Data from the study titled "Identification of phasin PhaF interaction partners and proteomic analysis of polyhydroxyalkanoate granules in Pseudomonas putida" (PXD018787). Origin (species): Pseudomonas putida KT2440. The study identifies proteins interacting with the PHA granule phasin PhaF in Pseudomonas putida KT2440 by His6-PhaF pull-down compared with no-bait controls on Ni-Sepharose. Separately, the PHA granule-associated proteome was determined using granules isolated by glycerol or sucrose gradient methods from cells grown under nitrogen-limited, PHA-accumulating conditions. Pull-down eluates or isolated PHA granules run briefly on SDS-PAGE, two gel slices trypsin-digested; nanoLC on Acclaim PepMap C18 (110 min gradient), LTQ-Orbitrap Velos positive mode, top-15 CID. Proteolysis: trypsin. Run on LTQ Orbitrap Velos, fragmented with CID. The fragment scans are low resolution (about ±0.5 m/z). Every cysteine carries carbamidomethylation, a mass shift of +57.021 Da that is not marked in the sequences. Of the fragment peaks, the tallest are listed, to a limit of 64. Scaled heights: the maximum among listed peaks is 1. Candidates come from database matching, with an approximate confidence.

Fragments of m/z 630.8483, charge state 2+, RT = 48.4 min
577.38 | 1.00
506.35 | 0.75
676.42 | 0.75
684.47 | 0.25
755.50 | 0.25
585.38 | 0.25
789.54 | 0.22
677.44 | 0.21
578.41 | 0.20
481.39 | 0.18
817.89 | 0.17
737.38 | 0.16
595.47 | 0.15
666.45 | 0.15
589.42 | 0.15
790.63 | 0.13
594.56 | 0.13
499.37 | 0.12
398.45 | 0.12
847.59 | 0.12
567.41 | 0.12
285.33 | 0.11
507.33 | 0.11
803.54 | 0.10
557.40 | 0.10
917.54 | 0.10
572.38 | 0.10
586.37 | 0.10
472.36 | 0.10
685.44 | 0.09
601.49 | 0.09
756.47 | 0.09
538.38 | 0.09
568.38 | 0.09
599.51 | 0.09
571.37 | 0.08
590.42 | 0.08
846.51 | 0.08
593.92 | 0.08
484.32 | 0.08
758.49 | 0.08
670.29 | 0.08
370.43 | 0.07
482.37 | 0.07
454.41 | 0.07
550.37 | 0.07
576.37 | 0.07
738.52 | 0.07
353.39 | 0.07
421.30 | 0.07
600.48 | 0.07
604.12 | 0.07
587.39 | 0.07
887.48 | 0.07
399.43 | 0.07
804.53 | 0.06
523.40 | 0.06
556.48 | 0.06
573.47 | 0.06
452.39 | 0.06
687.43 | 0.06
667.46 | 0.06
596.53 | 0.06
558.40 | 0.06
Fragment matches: 506.35 y_4, 577.38 y_5, 676.42 y_6, 789.54 y_7, 917.54 y_8, 472.36 b_4, 585.38 b_5, 684.47 b_6, 755.50 b_7, 454.41 b_4-18, 567.41 b_5-18, 666.45 b_6-18, 557.40 a_5, 507.33 y_4 M+1, 578.41 y_5 M+1, 586.37 b_5 M+1, 677.44 y_6 M+1, 685.44 b_6 M+1, 756.47 b_7 M+1, 790.63 y_7 M+1
ID: LTEQLVAPFSR
Posterior probability: 0.99
Modified residues: none
Matched intensity: 56%
Backbone bonds with an ion: 5 of 10
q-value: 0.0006
Protein match: NAD(P)-binding domain-containing protein (PP_0550, Q88QE4)
Taxon: Pseudomonas putida
Neutral mass: 1259.682 Da
Residues whose order the peaks leave open: L1-E3, P8-R11